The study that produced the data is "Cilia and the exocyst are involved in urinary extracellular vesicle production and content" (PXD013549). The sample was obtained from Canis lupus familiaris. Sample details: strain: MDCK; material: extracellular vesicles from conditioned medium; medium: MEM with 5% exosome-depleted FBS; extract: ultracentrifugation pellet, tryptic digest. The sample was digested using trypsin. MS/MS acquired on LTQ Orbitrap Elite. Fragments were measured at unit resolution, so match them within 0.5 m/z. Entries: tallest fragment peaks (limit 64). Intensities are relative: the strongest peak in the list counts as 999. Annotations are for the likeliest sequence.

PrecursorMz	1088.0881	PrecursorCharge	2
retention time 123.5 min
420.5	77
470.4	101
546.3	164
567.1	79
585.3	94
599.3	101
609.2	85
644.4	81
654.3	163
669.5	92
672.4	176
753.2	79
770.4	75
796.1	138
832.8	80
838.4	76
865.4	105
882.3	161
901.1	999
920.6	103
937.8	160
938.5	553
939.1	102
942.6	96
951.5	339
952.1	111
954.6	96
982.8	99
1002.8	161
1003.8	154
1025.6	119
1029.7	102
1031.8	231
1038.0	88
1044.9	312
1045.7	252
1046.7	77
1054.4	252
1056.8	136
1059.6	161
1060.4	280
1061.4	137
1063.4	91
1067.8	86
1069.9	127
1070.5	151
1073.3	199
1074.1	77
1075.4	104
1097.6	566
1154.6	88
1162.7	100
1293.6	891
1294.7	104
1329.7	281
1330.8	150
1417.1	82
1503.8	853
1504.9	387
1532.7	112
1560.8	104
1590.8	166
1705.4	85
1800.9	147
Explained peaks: [(470.4, "y4"), (567.1, "b5-H2O"), (585.3, "b5"), (599.3, "y11(2+)"), (654.3, "b6-H2O"), (672.4, "b6"), (770.4, "y7"), (796.1, "y15(2+)"), (882.3, "b8"), (901.1, "y17(2+)"), (942.6, "y18-H2O(2+)"), (951.5, "y18(2+)"), (1097.6, "y10"), (1293.6, "y12"), (1294.7, "y12+i"), (1503.8, "y14"), (1504.9, "y14+i"), (1590.8, "y15"), (1800.9, "y17")]
Putative IDs:
1) [Carbamidomethyl]-SETPLSPLPVPTEEGNPLLK	less likely, 25%
2) SE[Carbamidomethyl]TPLSPLPVPTEEGNPLLK	less likely, 10%
3) something unlisted	more likely than not, 65%
Too few site-determining ions to place the modification firmly.
Neutral mass: 2174.162 Da